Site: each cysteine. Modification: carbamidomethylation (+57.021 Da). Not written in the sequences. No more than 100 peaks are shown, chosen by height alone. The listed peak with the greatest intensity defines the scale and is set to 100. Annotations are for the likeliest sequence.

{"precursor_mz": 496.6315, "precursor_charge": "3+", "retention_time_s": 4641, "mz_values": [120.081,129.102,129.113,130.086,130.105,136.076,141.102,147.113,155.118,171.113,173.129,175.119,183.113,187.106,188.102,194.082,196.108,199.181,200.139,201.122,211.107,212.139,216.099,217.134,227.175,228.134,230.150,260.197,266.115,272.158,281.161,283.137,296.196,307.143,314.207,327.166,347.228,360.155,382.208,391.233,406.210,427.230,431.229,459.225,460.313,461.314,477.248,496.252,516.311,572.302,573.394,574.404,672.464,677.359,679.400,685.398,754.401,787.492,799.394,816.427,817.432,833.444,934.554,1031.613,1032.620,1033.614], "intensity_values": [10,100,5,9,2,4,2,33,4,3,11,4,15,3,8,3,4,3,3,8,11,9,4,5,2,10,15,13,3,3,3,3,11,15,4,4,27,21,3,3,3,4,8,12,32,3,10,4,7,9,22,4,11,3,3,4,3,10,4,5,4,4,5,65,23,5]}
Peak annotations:
- 147.113: y1 +K
- 260.197: y2 +L
- 347.228: y3 +S
- 460.313: y4 +L
- 573.394: y5 +L
- 672.464: y6 +V
- 787.492: y7 +D
- 934.554: y8 +F
- 1031.613: y9 +P
- 516.311: y9^2+
- 228.134: b2 +LN
- 816.427: b7
- 129.102: y1-H2O
- 130.086: y1-NH3
- 211.107: b2-NH3
- 799.394: b7-NH3
- 200.139: a2
- 173.129: internal LS-CO
- 183.113: internal LS-H2O
- 188.102: internal NT-CO
- 199.181: internal LL-CO
- 201.122: internal LS
- 212.139: internal TK-H2O
- 216.099: internal NT
- 227.175: internal LL
- 230.150: internal TK
- 296.196: internal LLS-H2O
- 314.207: internal LLS
- 360.155: internal PFD
- 459.225: internal PFDV
- 120.081: imm F
- 130.105: y1-H2O isotope
- 461.314: y4 isotope
- 817.432: b7 isotope
- 1032.620: y9 isotope
- 1033.614: y9 2nd isotope
Proposed peptide: LNTKPFDVLLSLK
ID confidence: 0.99
Other contenders: none in contention
Monoisotopic mass: 1486.8759 Da | Precursor error: -2.2 ppm | Share of listed intensity explained: 80% | Bond coverage: 10 of 12 | Species: Dreissena polymorpha | Stretches of unproven order: L1-N2, T3-K4

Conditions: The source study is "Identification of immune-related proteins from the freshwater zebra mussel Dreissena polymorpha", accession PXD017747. The sample material stems from Dreissena polymorpha. enzyme=trypsin. Spectrometer: Q Exactive HF.